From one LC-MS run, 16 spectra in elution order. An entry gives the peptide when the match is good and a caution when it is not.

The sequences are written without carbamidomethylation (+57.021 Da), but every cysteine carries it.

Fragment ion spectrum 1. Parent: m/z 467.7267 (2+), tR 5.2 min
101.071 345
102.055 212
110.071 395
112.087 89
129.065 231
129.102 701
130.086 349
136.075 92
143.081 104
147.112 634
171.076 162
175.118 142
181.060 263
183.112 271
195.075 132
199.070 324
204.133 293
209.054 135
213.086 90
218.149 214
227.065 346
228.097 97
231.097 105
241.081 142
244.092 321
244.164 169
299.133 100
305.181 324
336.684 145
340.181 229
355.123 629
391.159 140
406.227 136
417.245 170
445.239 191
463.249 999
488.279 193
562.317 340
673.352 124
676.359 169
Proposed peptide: none found

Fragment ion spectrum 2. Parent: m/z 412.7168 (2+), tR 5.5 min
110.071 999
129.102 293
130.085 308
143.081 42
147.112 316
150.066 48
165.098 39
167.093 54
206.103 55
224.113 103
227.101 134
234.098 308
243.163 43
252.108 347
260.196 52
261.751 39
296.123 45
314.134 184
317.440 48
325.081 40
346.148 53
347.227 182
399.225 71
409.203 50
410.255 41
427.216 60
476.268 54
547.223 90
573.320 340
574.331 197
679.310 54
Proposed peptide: NHPSELK
Chance of being right: 65%
Also possible: none of these (prob. 35%)
Peak assignments:
110.071 999 imm(H)
129.102 293 y1-H2O
130.085 308 y1-NH3
143.081 42 ?
147.112 316 y1
150.066 48 ?
165.098 39 ?
167.093 54 ?
206.103 55 ?
224.113 103 a2
227.101 134 ?
234.098 308 b2-H2O
243.163 43 ?
252.108 347 b2
260.196 52 y2
261.751 39 ?
296.123 45 int PSE-H2O
314.134 184 int PSE
317.440 48 ?
325.081 40 ?
346.148 53 ?
347.227 182 ?
399.225 71 ?
409.203 50 ?
410.255 41 ?
427.216 60 int PSEL
476.268 54 y4
547.223 90 b5-H2O
573.320 340 y5
574.331 197 ?
679.310 54 ?

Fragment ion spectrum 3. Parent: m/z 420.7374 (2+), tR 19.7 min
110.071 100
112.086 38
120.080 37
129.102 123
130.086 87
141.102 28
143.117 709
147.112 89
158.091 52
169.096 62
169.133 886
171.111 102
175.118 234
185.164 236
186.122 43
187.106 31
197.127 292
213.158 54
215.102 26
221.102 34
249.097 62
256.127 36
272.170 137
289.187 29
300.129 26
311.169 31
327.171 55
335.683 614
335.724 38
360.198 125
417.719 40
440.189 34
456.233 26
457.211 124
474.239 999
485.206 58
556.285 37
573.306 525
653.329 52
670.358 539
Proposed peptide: GLPVNGQR
Chance of being right: 90%
Also possible: none found
Peak assignments:
110.071 100 ?
112.086 38 imm(R-NH3)
120.080 37 ?
129.102 123 ?
130.086 87 ?
141.102 28 ?
143.117 709 a2
147.112 89 ?
158.091 52 y1-NH3
169.096 62 ?
169.133 886 int PV-CO
171.111 102 b2
175.118 234 y1
185.164 236 ?
186.122 43 ?
187.106 31 ?
197.127 292 int PV
213.158 54 ?
215.102 26 ?
221.102 34 ?
249.097 62 ?
256.127 36 ?
272.170 137 ?
289.187 29 ?
300.129 26 int NGQ
311.169 31 int PVN
327.171 55 y6-NH3^2+
335.683 614 y6^2+
335.724 38 ?
360.198 125 y3
417.719 40 ?
440.189 34 ?
456.233 26 ?
457.211 124 y4-NH3
474.239 999 y4
485.206 58 ?
556.285 37 y5-NH3
573.306 525 y5
653.329 52 y6-NH3
670.358 539 y6

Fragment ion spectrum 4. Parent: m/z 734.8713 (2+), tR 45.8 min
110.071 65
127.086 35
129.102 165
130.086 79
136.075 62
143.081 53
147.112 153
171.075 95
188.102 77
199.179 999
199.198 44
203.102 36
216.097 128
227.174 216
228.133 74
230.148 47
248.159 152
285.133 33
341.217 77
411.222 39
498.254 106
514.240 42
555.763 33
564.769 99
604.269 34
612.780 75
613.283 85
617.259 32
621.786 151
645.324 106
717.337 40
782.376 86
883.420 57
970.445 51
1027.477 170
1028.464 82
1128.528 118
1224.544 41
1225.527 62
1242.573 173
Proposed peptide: unassigned

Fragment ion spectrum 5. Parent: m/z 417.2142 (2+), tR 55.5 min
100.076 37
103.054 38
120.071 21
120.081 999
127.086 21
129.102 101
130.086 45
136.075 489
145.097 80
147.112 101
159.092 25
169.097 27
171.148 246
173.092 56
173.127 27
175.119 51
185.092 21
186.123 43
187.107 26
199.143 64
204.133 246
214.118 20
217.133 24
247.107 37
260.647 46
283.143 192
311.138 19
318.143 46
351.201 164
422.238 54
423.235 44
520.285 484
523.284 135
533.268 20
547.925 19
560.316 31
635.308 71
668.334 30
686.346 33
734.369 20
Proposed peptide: not identified

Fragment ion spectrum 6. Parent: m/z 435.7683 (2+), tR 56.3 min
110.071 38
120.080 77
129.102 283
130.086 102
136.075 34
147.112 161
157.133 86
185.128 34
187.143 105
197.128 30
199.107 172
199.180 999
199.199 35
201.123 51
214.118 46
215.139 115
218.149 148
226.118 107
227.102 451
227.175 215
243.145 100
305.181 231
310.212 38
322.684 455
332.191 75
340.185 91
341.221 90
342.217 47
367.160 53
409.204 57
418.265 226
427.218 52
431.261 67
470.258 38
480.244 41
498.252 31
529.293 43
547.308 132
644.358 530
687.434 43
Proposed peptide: LLPEISAK
Chance of being right: 85%
Also possible: LIPEISAK (prob. 15%)
Leucine and isoleucine cannot be told apart here.
Peak assignments (top candidate):
110.071 38 ?
120.080 77 ?
129.102 283 y1-H2O
130.086 102 y1-NH3
136.075 34 ?
147.112 161 y1
157.133 86 ?
185.128 34 ?
187.143 105 ?
197.128 30 ?
199.107 172 int PE-CO
199.180 999 a2
199.199 35 ?
201.123 51 y2-NH3
214.118 46 ?
215.139 115 ?
218.149 148 y2
226.118 107 ?
227.102 451 int PE
227.175 215 b2
243.145 100 ?
305.181 231 y3
310.212 38 ?
322.684 455 y6^2+
332.191 75 ?
340.185 91 int LPE
341.221 90 ?
342.217 47 ?
367.160 53 ?
409.204 57 ?
418.265 226 y4
427.218 52 int PEIS
431.261 67 ?
470.258 38 ?
480.244 41 ?
498.252 31 int PEISA
529.293 43 y5-H2O
547.308 132 y5
644.358 530 y6
687.434 43 ?

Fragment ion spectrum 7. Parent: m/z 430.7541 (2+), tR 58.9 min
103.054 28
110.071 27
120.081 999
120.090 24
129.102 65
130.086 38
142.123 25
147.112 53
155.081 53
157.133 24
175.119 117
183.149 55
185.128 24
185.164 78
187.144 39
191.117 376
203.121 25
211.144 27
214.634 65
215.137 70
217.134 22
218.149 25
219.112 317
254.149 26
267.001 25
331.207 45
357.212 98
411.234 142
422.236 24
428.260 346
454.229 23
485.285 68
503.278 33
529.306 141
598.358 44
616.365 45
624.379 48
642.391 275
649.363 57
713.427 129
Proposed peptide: FALTPGVR
Chance of being right: 95%
Also possible: none found
Peak assignments:
103.054 28 ?
110.071 27 ?
120.081 999 imm(F)
120.090 24 ?
129.102 65 ?
130.086 38 ?
142.123 25 ?
147.112 53 ?
155.081 53 int PG
157.133 24 int AL-CO
175.119 117 y1
183.149 55 ?
185.128 24 int AL
185.164 78 ?
187.144 39 int LT-CO
191.117 376 a2
203.121 25 ?
211.144 27 ?
214.634 65 y4^2+
215.137 70 int LT
217.134 22 ?
218.149 25 ?
219.112 317 b2
254.149 26 int PGV
267.001 25 ?
331.207 45 y3
357.212 98 ?
411.234 142 y4-NH3
422.236 24 precursor-NH3^2+
428.260 346 y4
454.229 23 ?
485.285 68 ?
503.278 33 ?
529.306 141 y5
598.358 44 ?
616.365 45 ?
624.379 48 y6-H2O
642.391 275 y6
649.363 57 ?
713.427 129 y7

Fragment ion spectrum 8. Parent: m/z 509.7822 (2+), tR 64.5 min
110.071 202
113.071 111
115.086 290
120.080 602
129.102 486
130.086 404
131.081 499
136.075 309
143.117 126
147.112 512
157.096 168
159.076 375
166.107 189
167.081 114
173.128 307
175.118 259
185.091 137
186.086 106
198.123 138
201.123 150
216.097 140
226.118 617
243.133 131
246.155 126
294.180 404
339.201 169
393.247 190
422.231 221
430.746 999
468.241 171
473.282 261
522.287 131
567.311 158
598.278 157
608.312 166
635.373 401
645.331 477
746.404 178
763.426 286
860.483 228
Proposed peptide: ASPQLEVFK
Chance of being right: 99%
Also possible: none found
Peak assignments:
110.071 202 ?
113.071 111 ?
115.086 290 ?
120.080 602 imm(F)
129.102 486 y1-H2O
130.086 404 y1-NH3
131.081 499 a2
136.075 309 ?
143.117 126 ?
147.112 512 y1
157.096 168 int SP-CO
159.076 375 b2
166.107 189 ?
167.081 114 int SP-H2O
173.128 307 ?
175.118 259 ?
185.091 137 int SP
186.086 106 ?
198.123 138 int PQ-CO
201.123 150 ?
216.097 140 ?
226.118 617 int PQ
243.133 131 int LE
246.155 126 ?
294.180 404 y2
339.201 169 int PQL
393.247 190 y3
422.231 221 y7-NH3^2+
430.746 999 y7^2+
468.241 171 int PQLE
473.282 261 ?
522.287 131 y4
567.311 158 int PQLEV
598.278 157 ?
608.312 166 ?
635.373 401 y5
645.331 477 ?
746.404 178 y6-NH3
763.426 286 y6
860.483 228 y7

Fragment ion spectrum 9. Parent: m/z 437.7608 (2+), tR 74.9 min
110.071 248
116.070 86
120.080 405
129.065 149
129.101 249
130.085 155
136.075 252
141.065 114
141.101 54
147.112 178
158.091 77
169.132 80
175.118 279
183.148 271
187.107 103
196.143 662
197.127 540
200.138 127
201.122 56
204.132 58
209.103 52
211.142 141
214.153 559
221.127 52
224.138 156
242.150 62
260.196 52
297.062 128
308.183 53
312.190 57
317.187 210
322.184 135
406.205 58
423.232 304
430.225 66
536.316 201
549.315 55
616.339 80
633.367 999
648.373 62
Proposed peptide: QLPLTFR
Chance of being right: 90%
Also possible: none found
Protein: tRNA (Cytosine-C5-)-methyltransferase (DASC09_009030, A0AAV5QFR7)
Peak assignments:
110.071 248 ?
116.070 86 ?
120.080 405 imm(F)
129.065 149 ?
129.101 249 ?
130.085 155 ?
136.075 252 ?
141.065 114 ?
141.101 54 ?
147.112 178 ?
158.091 77 y1-NH3
169.132 80 ?
175.118 279 y1
183.148 271 int LP-CO
187.107 103 ?
196.143 662 ?
197.127 540 ?
200.138 127 ?
201.122 56 ?
204.132 58 ?
209.103 52 ?
211.142 141 int LP
214.153 559 a2
221.127 52 ?
224.138 156 b2-H2O
242.150 62 b2
260.196 52 ?
297.062 128 ?
308.183 53 y5-H2O^2+
312.190 57 int PLT
317.187 210 y5^2+
322.184 135 y2
406.205 58 y3-NH3
423.232 304 y3
430.225 66 ?
536.316 201 y4
549.315 55 ?
616.339 80 y5-NH3
633.367 999 y5
648.373 62 ?

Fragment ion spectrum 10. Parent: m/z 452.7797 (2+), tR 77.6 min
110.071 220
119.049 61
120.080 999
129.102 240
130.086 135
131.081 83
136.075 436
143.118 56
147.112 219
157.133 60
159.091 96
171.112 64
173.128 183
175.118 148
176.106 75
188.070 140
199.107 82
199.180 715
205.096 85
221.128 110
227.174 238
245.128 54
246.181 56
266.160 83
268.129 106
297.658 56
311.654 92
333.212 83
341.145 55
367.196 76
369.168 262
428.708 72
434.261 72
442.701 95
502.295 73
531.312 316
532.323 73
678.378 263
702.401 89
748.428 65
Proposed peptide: LLFPTSVK
Chance of being right: 98%
Also possible: none found
Protein: U3 small nucleolar ribonucleoprotein protein IMP4 (DASC09_001990, A0AAV5QDS3)
Peak assignments:
110.071 220 ?
119.049 61 ?
120.080 999 imm(F)
129.102 240 y1-H2O
130.086 135 y1-NH3
131.081 83 ?
136.075 436 ?
143.118 56 ?
147.112 219 y1
157.133 60 ?
159.091 96 ?
171.112 64 int PT-CO
173.128 183 ?
175.118 148 ?
176.106 75 ?
188.070 140 ?
199.107 82 int PT
199.180 715 a2
205.096 85 ?
221.128 110 ?
227.174 238 b2
245.128 54 int FP
246.181 56 y2
266.160 83 y5^2+
268.129 106 ?
297.658 56 ?
311.654 92 ?
333.212 83 y3
341.145 55 ?
367.196 76 ?
369.168 262 ?
428.708 72 ?
434.261 72 y4
442.701 95 ?
502.295 73 ?
531.312 316 y5
532.323 73 ?
678.378 263 y6
702.401 89 ?
748.428 65 ?

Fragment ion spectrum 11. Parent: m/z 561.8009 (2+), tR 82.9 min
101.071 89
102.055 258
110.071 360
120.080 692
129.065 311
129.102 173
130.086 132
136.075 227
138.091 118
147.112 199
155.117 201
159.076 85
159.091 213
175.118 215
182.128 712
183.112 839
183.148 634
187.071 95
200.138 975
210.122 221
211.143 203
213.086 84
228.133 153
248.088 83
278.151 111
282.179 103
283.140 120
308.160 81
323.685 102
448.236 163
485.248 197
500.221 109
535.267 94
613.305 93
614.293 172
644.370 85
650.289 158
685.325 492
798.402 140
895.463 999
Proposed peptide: QVPIAEFYR
Chance of being right: 98%
Also possible: none found
Peak assignments:
101.071 89 a1
102.055 258 imm(E)
110.071 360 ?
120.080 692 imm(F)
129.065 311 ?
129.102 173 ?
130.086 132 ?
136.075 227 imm(Y)
138.091 118 ?
147.112 199 ?
155.117 201 ?
159.076 85 ?
159.091 213 ?
175.118 215 y1
182.128 712 ?
183.112 839 ?
183.148 634 int PI-CO
187.071 95 ?
200.138 975 a2
210.122 221 b2-H2O
211.143 203 int PI
213.086 84 ?
228.133 153 b2
248.088 83 ?
278.151 111 ?
282.179 103 int PIA
283.140 120 ?
308.160 81 b3-NH3
323.685 102 ?
448.236 163 y7^2+
485.248 197 y3
500.221 109 ?
535.267 94 ?
613.305 93 ?
614.293 172 y4
644.370 85 ?
650.289 158 ?
685.325 492 y5
798.402 140 y6
895.463 999 y7

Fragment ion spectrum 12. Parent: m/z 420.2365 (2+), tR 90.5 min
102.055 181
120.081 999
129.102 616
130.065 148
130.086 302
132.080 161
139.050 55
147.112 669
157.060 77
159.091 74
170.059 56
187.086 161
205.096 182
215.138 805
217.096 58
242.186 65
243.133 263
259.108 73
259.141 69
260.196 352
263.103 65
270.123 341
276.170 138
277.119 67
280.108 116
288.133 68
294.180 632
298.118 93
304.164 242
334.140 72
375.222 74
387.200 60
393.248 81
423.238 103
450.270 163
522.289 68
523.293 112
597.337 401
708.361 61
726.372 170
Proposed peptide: LEFGVFK
Chance of being right: 98%
Also possible: none found
Peak assignments:
102.055 181 imm(E)
120.081 999 imm(F)
129.102 616 y1-H2O
130.065 148 ?
130.086 302 y1-NH3
132.080 161 ?
139.050 55 ?
147.112 669 y1
157.060 77 ?
159.091 74 ?
170.059 56 ?
187.086 161 ?
205.096 182 int FG
215.138 805 a2
217.096 58 ?
242.186 65 ?
243.133 263 b2
259.108 73 int EF-H2O
259.141 69 ?
260.196 352 ?
263.103 65 ?
270.123 341 ?
276.170 138 y2-H2O
277.119 67 int EF
280.108 116 ?
288.133 68 ?
294.180 632 y2
298.118 93 ?
304.164 242 int FGV
334.140 72 int EFG
375.222 74 ?
387.200 60 ?
393.248 81 y3
423.238 103 ?
450.270 163 y4
522.289 68 ?
523.293 112 ?
597.337 401 y5
708.361 61 ?
726.372 170 ?

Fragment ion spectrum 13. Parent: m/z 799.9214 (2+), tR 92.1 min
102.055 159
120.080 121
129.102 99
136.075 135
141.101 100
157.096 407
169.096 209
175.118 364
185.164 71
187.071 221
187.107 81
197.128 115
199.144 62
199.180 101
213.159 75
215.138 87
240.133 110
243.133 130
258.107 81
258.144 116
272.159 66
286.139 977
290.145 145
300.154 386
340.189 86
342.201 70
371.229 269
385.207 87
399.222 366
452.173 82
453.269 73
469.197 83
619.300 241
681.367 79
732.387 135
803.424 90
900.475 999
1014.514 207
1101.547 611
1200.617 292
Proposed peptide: none found

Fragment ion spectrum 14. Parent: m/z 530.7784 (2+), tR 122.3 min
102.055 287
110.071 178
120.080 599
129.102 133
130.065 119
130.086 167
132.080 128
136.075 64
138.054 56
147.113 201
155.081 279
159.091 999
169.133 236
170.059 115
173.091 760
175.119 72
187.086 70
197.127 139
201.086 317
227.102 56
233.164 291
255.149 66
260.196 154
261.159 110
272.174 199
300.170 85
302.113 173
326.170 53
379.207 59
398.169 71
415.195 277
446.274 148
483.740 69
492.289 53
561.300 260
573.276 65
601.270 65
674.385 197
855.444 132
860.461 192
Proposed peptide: AEWIDWIK
Chance of being right: 98%
Also possible: none found
Peak assignments:
102.055 287 imm(E)
110.071 178 ?
120.080 599 ?
129.102 133 y1-H2O
130.065 119 ?
130.086 167 y1-NH3
132.080 128 ?
136.075 64 ?
138.054 56 ?
147.113 201 y1
155.081 279 ?
159.091 999 imm(W)
169.133 236 ?
170.059 115 ?
173.091 760 a2
175.119 72 ?
187.086 70 ?
197.127 139 ?
201.086 317 b2
227.102 56 ?
233.164 291 ?
255.149 66 ?
260.196 154 y2
261.159 110 ?
272.174 199 int WI-CO
300.170 85 int WI
302.113 173 int DW
326.170 53 ?
379.207 59 ?
398.169 71 ?
415.195 277 int WID
446.274 148 y3
483.740 69 ?
492.289 53 ?
561.300 260 y4
573.276 65 ?
601.270 65 ?
674.385 197 y5
855.444 132 ?
860.461 192 y6

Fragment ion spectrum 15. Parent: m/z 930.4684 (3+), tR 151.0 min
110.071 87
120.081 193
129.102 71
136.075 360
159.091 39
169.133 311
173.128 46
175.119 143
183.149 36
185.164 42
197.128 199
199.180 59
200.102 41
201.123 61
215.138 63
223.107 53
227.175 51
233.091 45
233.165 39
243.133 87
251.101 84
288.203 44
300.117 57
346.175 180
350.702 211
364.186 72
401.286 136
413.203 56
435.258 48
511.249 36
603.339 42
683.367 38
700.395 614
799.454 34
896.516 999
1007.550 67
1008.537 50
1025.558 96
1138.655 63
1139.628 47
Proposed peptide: no peptide assigned

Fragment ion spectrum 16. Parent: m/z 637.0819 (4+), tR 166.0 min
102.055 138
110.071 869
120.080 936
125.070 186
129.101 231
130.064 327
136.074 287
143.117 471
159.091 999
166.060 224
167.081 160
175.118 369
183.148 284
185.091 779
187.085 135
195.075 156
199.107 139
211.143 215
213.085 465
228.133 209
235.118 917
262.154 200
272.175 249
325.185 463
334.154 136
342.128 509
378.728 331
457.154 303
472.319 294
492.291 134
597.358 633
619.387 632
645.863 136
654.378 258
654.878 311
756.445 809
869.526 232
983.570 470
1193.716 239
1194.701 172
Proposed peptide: not identified

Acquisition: Digest: trypsin. Setup: Q Exactive, HCD.